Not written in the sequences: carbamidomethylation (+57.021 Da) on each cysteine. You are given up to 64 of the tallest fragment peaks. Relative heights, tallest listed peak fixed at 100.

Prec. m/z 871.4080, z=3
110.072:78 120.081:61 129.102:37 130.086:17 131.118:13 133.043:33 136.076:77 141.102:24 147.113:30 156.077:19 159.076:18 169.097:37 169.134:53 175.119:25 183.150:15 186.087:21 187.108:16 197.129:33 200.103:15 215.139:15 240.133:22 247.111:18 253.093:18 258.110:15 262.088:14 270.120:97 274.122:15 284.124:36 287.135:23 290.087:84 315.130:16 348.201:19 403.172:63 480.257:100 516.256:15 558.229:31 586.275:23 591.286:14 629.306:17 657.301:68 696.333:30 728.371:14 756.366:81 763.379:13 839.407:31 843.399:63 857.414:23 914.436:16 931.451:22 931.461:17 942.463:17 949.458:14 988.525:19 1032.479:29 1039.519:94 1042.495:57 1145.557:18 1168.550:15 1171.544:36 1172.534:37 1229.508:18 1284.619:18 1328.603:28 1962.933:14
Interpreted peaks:
- 110.072: H immonium
- 120.081: F immonium
- 133.043: C(cam) immonium
- 159.076: int SA
- 169.134: int PV-CO
- 186.087: int GQ
- 197.129: int PV
- 253.093: y2-NH3
- 258.110: int QE
- 270.120: y2
- 274.122: int IC
- 287.135: int TGQ
- 315.130: int GQE
- 348.201: int PIH
- 480.257: y4
- 558.229: b5
- 586.275: b11²⁺
- 591.286: y5-H2O
- 629.306: a6
- 657.301: b6
- 696.333: y6
- 728.371: a7
- 756.366: b7
- 839.407: b8-H2O
- 843.399: y7
- 857.414: b8
- 914.436: b9
- 942.463: y8
- 1039.519: y9
- 1042.495: b10
- 1168.550: y10
- 1171.544: b11
- 1284.619: b12
- 1328.603: y11
Putative peptide: FSAHDVVTGQEICEPVFSEPIHN (confidence 99%)
Modified residues: only the fixed ones
Elemental formula: C115H170N30O38S
Calculated monoisotopic mass: 2611.2013 Da
Bonds covered: 15 of 22
Termini: one end was not made by the enzyme
Order not shown by the fragments: F1-D5, S18-E19, P20-I21, H22-N23

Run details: Species listed for the study: Spodoptera frugiperda and Trichoplusia ni. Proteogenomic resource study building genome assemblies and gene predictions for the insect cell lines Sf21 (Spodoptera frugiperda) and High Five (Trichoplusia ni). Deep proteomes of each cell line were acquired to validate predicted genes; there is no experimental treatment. The sample: strain: Sf21; material: cells; extract: tryptic peptides, high pH reversed-phase prefractionated; method: MaxQuant Andromeda peak list, HCD FTMS. Digest: trypsin. Charge deconvolution was applied to those fragments whose charge was readable.